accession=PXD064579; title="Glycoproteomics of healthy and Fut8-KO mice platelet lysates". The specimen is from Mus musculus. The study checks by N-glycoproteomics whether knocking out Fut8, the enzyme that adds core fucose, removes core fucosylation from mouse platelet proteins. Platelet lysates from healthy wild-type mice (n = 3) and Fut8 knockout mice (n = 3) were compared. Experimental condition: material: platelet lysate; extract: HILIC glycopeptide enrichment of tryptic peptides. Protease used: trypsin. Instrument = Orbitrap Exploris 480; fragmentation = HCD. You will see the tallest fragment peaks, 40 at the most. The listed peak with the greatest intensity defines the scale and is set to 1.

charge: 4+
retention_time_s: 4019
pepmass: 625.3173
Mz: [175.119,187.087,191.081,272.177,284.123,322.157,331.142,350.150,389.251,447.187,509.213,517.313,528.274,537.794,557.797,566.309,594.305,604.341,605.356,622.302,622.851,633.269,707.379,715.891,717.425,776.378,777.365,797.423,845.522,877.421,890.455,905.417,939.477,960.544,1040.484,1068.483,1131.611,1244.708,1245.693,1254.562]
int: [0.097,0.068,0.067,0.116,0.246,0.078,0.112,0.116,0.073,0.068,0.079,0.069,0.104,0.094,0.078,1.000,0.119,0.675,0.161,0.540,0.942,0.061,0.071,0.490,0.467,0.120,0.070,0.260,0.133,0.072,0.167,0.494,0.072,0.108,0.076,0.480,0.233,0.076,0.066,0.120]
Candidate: KYC(+57.02)GLPGEYWLGNDKISQLTR
Posterior probability: 99%
Next best: none in contention
Elemental formula: C112H172N30O33S; Theoretical neutral mass: 2497.2424 Da; Share of listed intensity explained: 91%; Backbone bonds with an ion: 16 of 20; Protein match: Fibrinogen beta chain (Fgb, Q8K0E8); Protein's organism: Mus musculus
What each peak is: 175.119 y1; 389.251 y3; 517.313 y4; 604.341 y5; 717.425 y6; 845.522 y7; 960.544 y8; 537.794 y9++; 1131.611 y10; 566.309 y10++; 622.851 y11++; 715.891 y12++; 797.423 y13++; 890.455 y15++; 509.213 b4; 622.302 b5; 776.378 b7; 905.417 b8; 1068.483 b9; 1254.562 b10; 557.797 y10-NH3++; 707.379 y12-NH3++; 594.305 a5; 877.421 a8; 1040.484 a9; 284.123 internal PGE; 322.157 internal YW-CO; 331.142 internal C(+57.02)GL; 350.150 internal YW; 447.187 internal PGEY; 633.269 internal PGEYW